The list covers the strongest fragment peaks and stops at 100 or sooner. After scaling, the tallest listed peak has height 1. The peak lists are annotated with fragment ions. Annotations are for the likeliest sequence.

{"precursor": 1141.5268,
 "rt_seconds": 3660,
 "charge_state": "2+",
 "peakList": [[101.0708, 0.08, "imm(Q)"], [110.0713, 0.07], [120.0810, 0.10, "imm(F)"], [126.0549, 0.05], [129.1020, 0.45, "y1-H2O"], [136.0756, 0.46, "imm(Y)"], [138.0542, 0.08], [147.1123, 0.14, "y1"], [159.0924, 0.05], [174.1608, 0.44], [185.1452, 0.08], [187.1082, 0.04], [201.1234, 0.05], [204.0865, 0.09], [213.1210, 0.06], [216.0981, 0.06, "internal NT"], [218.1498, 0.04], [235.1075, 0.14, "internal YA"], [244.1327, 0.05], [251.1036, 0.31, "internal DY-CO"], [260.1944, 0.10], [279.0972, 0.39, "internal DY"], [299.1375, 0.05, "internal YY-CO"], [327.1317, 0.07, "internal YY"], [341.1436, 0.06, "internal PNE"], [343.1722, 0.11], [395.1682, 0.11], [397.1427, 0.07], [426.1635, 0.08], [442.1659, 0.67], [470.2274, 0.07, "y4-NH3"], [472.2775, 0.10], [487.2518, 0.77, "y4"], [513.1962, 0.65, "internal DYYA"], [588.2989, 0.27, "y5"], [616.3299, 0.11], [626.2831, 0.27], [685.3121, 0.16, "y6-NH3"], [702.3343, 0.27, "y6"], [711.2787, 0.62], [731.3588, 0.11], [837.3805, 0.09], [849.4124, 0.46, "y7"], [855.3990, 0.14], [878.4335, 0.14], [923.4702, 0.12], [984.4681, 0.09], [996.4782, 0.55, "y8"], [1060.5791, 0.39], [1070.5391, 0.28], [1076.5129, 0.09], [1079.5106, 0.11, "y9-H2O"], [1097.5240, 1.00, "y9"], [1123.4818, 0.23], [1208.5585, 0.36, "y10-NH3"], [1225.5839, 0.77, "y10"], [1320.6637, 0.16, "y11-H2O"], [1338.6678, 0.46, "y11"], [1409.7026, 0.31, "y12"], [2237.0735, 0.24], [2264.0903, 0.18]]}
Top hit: DMGKDYYALQTFFNTPNEK (near certain, 99%)
Calculated monoisotopic mass: 2281.0361 Da | Precursor mass error: +1.3 ppm | Matched intensity: 62% | Backbone bonds with an ion: 10 of 18 | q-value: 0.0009 | Peptide ends: one end was not made by the enzyme | Order taken from the database: D1-Y7, P16-E18

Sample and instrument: Proteins were proteolysed with trypsin.